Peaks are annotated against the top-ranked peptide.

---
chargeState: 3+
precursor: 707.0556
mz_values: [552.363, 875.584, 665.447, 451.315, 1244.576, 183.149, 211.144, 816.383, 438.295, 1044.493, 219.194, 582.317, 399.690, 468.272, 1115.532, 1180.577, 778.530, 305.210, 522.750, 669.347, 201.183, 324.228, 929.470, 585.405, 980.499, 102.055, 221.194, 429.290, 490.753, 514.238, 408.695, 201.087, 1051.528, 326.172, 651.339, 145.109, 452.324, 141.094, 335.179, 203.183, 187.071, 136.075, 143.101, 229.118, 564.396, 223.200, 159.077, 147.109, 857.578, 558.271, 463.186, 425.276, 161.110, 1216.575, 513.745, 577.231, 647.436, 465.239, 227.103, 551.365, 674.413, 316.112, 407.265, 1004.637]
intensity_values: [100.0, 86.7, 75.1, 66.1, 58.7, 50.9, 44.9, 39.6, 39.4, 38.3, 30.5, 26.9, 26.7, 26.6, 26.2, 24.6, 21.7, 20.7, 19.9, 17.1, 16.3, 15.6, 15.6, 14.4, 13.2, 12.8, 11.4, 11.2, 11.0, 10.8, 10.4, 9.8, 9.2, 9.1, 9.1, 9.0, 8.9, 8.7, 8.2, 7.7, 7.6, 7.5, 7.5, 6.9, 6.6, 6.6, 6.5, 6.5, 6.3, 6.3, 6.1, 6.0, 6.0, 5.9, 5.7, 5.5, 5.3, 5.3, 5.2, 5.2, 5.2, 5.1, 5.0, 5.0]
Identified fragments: y1 +K(itraq8) at 451.315, y2 +T at 552.363, y3 +L at 665.447, y4 +L at 778.530, y5 +P at 875.584, y5++ at 438.295, b1 +(itraq8)-Y at 468.272, b2 +N at 582.317, b3 +S at 669.347, b4 +M(ox) at 816.383, b5 +L at 929.470, b6 +D at 1044.493, b7 +A at 1115.532, b8 +Q(deam) at 1244.576, y3-H2O at 647.436, y5-H2O at 857.578, y5-H2O++ at 429.290, b3-H2O at 651.339, b6-CH4SO at 980.499, b7-CH4SO at 1051.528, b8-CH4SO at 1180.577, a8 at 1216.575, DA-CO internal at 159.077, PL-CO internal at 183.149, DA internal at 187.071, AQ(deam) internal at 201.087, PL internal at 211.144, Q(deam)P internal at 227.103, LD internal at 229.118, DAQ(deam) internal at 316.112, PLL internal at 324.228, PLLT internal at 425.276, SM(ox)LD internal at 463.186, imm. Y at 136.075, whole tag at 305.210
Best hit: (itraq8)-YNSM(ox)LDAQ(deam)PLLTK(itraq8) (highly likely, 95%)
Molecular formula: C80[13C]14H155N21[15N]2O29S
Calculated mass: 2118.1492 Da
Precursor mass error: -2.0 ppm
Intensity explained: 76%
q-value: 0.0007
Protein's organism: Phaeodactylum tricornutum
Order not fixed by the main ion series: none

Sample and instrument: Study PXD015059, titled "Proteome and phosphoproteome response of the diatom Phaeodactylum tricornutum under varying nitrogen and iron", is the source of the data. The origin of the sample is Phaeodactylum tricornutum. Sample details: material: cells. The protein sample was treated with trypsin for digestion. MS/MS acquired on LTQ Orbitrap Velos.